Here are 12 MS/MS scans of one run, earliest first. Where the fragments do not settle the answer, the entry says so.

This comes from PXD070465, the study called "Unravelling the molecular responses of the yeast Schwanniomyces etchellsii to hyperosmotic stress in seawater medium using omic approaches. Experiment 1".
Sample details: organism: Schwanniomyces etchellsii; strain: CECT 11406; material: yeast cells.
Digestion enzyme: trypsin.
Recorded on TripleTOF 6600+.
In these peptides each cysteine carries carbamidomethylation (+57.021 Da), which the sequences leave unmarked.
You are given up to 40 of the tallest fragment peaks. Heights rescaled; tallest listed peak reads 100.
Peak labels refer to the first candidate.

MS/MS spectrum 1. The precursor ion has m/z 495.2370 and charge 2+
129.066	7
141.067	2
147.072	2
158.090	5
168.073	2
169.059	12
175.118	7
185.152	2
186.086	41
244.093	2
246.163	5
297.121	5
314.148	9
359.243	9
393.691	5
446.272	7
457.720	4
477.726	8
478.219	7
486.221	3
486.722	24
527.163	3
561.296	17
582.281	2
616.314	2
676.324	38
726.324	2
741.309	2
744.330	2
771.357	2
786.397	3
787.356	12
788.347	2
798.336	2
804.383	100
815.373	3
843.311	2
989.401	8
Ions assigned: y1 +R = 175.118, y3 +LA = 359.243, y4 +S = 446.272, y5 +D = 561.296, y6 +D = 676.324, y7 +Q = 804.383, b2 +GQ = 186.086, b3 +Q = 314.148, b7 = 744.330, y7-NH3 = 787.356, y7-H2O 2+ = 393.691, y8-H2O 2+ = 457.720, b2-NH3 = 169.059, b3-NH3 = 297.121, b5-NH3 = 527.163, b8-NH3 = 798.336, a2 = 158.090, precursor-NH3 2+ = 486.722, int. QD = 244.093
Possible identities:
1. GQQDDSLAR | 99%

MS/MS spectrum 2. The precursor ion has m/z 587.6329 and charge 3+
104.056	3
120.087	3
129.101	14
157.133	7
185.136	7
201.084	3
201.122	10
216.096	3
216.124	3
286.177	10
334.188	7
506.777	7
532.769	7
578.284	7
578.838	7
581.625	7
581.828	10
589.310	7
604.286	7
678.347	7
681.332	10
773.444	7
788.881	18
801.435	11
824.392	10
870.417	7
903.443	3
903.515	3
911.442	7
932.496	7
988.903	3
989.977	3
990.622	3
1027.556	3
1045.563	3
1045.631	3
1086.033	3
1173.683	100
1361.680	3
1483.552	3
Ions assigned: y8 = 801.435, y14 = 1361.680, y14 2+ = 681.332, y16 2+ +TN = 788.881, y17 2+ +A = 824.392, b3 +LAT = 286.177, y1-H2O = 129.101, y11-H2O 2+ = 506.777, a2 = 157.133, precursor-H2O 3+ = 581.625
Possible identities:
1. LATNMEATAGGVDASKPK | 90%

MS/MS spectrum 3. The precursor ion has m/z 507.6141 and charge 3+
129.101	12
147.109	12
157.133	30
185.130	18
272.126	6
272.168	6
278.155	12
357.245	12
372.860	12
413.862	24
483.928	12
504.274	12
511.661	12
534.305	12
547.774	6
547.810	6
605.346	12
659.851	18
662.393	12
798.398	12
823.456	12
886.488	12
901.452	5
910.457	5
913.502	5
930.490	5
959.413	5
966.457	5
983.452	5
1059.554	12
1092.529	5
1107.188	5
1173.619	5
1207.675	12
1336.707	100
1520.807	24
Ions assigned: y2 +MK = 278.155, y10 = 1207.675, y11 +E = 1336.707, b2 +AL = 185.130, b9 2+ = 504.274, y11-H2O 2+ = 659.851, a2 = 157.133
Possible identities:
1. ALELSHLKDHVMK | 90%

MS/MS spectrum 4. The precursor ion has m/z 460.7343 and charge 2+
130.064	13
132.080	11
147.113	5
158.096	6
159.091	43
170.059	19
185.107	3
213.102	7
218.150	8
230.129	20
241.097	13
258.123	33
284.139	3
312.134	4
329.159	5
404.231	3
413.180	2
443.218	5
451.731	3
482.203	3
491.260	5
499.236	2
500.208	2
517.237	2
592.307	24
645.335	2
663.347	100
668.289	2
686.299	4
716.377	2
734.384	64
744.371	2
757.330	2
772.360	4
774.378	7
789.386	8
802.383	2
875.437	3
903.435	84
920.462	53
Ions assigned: y1 +K = 147.113, y2 +A = 218.150, y3 +W = 404.231, y4 +S = 491.260, y5 +T = 592.307, y6 +A = 663.347, y7 +A = 734.384, b2 +WA = 258.123, b3 +A = 329.159, b5 +TS = 517.237, y6-H2O = 645.335, y7-H2O = 716.377, b5-H2O = 499.236, a2 = 230.129, precursor-H2O 2+ = 451.731, precursor = 920.462, W immonium = 159.091
Possible identities:
1. WAATSWAK | 99%

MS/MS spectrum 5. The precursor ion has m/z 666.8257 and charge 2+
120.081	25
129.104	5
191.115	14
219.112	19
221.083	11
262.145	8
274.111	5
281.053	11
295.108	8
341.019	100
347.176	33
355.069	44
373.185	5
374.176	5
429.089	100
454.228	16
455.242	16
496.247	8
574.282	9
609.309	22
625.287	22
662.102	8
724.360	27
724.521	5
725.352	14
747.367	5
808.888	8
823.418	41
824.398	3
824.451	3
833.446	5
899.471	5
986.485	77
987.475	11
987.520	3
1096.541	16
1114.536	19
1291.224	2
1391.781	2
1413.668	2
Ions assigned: y2 +DK = 262.145, y4 +YA = 496.247, y5 +E = 625.287, y6 +V = 724.360, y7 +V = 823.418, y8 +Y = 986.485, y9 +Q = 1114.536, b2 +FA = 219.112, b3 +Q = 347.176, b5 +YV = 609.309, y1-H2O = 129.104, y9-H2O = 1096.541, a2 = 191.115, F immonium = 120.081
Possible identities:
1. FAQYVVEYADK | 99%

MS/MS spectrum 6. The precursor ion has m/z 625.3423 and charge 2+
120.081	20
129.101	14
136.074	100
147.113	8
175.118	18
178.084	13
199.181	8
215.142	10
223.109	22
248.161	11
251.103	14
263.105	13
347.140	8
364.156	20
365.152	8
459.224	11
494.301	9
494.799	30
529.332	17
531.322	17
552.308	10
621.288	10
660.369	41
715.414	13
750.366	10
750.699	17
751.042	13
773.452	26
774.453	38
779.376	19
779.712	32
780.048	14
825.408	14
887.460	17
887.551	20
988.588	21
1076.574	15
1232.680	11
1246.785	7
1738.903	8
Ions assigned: y1 +R = 175.118, y4 +KID = 531.322, y5 +E = 660.369, y6 +L = 773.452, y8 2+ +TL = 494.301, b2 +FD = 263.105, b3 +T = 364.156, b4-H2O = 459.224, F immonium = 120.081
Possible identities:
1. FDTLLEKIDR | 99%

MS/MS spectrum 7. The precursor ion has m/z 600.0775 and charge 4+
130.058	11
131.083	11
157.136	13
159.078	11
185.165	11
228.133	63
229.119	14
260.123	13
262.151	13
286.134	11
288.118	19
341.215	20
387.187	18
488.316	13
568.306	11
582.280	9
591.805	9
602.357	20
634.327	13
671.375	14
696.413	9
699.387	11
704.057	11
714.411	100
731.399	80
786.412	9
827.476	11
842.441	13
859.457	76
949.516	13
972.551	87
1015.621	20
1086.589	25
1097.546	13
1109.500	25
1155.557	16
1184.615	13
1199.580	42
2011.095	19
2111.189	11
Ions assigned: y7 = 714.411, y18 2+ = 949.516, y19 +L = 2011.095, y20 3+ +V = 704.057, b2 +TG = 159.078, b3 +E = 288.118, b4 +V = 387.187, b16 2+ = 842.441, y7-H2O = 696.413, a2 = 131.083, a3 = 260.123, int. QVI = 341.215, int. PGKGEV = 568.306
Possible identities:
1. TGEVLADGIEKTEQVIPGKGEVK | 60%

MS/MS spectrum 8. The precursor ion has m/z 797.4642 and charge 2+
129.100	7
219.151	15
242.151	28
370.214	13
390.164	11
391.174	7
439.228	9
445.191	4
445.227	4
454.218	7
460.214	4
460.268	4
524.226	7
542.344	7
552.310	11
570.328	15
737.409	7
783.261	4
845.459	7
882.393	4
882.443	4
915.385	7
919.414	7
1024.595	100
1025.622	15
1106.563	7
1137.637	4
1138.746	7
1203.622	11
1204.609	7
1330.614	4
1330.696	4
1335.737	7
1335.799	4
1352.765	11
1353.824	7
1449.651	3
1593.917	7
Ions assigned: y9 = 1024.595, y12 +QSL = 1352.765, b2 +LQ = 242.151, b3 +Q = 370.214, b5 +SL = 570.328, y12-NH3 = 1335.737, b4-H2O = 439.228, b5-H2O = 552.310
Possible identities:
1. LQQSLPPTLEIKNL | 60%

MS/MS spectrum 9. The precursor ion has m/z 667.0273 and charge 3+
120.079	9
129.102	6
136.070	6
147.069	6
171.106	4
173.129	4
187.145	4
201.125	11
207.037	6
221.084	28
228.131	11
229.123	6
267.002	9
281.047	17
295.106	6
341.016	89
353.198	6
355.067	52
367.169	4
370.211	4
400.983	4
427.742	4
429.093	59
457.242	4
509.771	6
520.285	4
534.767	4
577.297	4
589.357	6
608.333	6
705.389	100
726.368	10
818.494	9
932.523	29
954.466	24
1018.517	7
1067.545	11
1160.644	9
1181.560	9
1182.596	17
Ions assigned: y5 = 608.333, y6 +P = 705.389, y6 2+ = 353.198, y8 +NI = 932.523, y10 +DI = 1160.644, b6 = 726.368, b8 +ID = 954.466, b9 +I = 1067.545, y1-H2O = 129.102, F immonium = 120.079
Possible identities:
1. YPHSQIIDINIPQSFVK | 90%

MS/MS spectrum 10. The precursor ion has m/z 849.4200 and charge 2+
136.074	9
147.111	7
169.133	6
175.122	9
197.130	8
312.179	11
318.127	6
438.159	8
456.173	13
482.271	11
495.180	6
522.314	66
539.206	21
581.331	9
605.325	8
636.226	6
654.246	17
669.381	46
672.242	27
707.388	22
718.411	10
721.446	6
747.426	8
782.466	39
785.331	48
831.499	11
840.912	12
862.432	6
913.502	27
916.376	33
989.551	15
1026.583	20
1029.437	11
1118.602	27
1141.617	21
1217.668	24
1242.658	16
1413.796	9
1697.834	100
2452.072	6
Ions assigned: y1 +R = 175.122, y2 +H = 312.179, y4 +PI = 522.314, y5 +F = 669.381, y6 +L = 782.466, y7 +M = 913.502, y8 +L = 1026.583, y9 +D = 1141.617, y10 +T = 1242.658, b4 = 456.173, b6 +TD = 672.242, b7 +L = 785.331, b8 +M = 916.376, b9 +L = 1029.437, b4-H2O = 438.159, b5-H2O = 539.206, b6-H2O = 654.246, precursor-NH3 2+ = 840.912, precursor = 1697.834, int. DTT = 318.127
Possible identities:
1. [Gln->pyro-Glu]-QQDTTDLMLFPIHR | 99%
Apparently also in the isolation window: GDLPVVEIEETSGIIK, 2+, precursor 849.96. Ions: y1 = 147.111, b6 = 581.331, y7 = 747.426, y9 = 989.551, y11 = 1217.668

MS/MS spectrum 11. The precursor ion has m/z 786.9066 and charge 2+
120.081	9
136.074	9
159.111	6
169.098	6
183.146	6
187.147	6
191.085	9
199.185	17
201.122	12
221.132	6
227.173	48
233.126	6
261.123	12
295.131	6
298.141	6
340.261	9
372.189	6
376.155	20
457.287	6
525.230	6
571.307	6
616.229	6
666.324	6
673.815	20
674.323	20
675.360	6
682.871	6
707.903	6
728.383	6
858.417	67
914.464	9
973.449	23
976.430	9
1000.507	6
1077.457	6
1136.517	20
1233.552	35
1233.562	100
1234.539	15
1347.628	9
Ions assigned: y7 = 858.417, y8 +D = 973.449, y9 +Y = 1136.517, y10 +P = 1233.552, y11 2+ +L = 673.815, b2 +LL = 227.173, b3 +L = 340.261, int. PYD = 376.155, Y immonium = 136.074
Possible identities:
1. LLLPYDPWAEEAR | 90%

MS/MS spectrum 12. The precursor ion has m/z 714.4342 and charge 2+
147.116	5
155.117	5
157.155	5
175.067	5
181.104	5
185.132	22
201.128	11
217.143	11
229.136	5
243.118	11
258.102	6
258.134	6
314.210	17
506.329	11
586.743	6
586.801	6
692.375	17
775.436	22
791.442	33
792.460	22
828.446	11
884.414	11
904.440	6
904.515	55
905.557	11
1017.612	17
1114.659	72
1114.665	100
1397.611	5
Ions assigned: y5 = 692.375, y6 +V = 791.442, y8 +LI = 1017.612, y9 +P = 1114.665, b3 +ISI = 314.210, b5-H2O = 506.329
Possible identities:
1. ISIPLIVFQELR | 90%